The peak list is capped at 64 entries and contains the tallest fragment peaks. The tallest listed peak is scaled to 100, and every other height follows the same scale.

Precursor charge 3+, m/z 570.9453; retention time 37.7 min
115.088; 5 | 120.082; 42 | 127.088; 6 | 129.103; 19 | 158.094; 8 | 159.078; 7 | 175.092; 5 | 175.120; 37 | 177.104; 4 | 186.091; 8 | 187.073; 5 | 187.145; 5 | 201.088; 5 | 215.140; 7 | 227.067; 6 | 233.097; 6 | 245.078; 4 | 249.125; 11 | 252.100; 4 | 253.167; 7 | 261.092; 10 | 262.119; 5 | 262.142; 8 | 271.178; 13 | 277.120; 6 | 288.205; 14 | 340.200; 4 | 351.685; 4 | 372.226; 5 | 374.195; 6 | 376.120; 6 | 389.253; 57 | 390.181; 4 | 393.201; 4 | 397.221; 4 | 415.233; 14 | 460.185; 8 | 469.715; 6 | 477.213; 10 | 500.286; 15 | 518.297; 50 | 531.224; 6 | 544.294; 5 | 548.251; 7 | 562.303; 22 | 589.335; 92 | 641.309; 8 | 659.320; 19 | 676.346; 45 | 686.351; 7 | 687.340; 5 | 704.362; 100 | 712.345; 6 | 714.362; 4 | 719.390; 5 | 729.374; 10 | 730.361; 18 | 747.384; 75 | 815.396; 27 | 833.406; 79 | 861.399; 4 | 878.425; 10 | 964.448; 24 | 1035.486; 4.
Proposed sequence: KAASGFNAMEDAQ(+0.98)TLR - firm, 99%
Modified residues: deamidation on Q13 | Source protein: Annexin A4 (ANXA4, P09525) | Position in protein: 9-24 | Order taken from the database: K1-A3, S4-G5
Labelled peaks: {"120.08": "imm(F)", "127.09": "b3-H2O^2", "158.09": "y1-NH3", "159.08": "int(AS)", "175.12": "y1", "187.07": "int(DA)", "187.15": "int(TL-CO)", "201.09": "int(AQ(+0.98))", "215.14": "int(TL)", "227.07": "int(ED-H2O)", "233.10": "int(ME-CO)", "245.08": "int(ED)", "253.17": "b3-H2O", "261.09": "int(ME)", "262.12": "int(FN)", "271.18": "b3", "288.21": "y2", "340.20": "b4-H2O", "372.23": "y3-NH3", "374.20": "b8^2", "376.12": "int(MED)", "389.25": "y3", "390.18": "int(GFNA)", "397.22": "b5-H2O", "415.23": "b5", "500.29": "y4-H2O", "518.30": "y4", "544.29": "b6-H2O", "562.30": "b6", "589.34": "y5", "659.32": "b7-NH3", "676.35": "b7", "686.35": "y6-H2O", "687.34": "y6-NH3", "704.36": "y6", "719.39": "a8", "729.37": "b8-H2O", "730.36": "b8-NH3", "747.38": "b8", "815.40": "y7-H2O", "833.41": "y7", "861.40": "b9-NH3", "878.43": "b9", "964.45": "y8", "1035.49": "y9"}

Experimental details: Species sampled: Homo sapiens. Frag. method: HCD.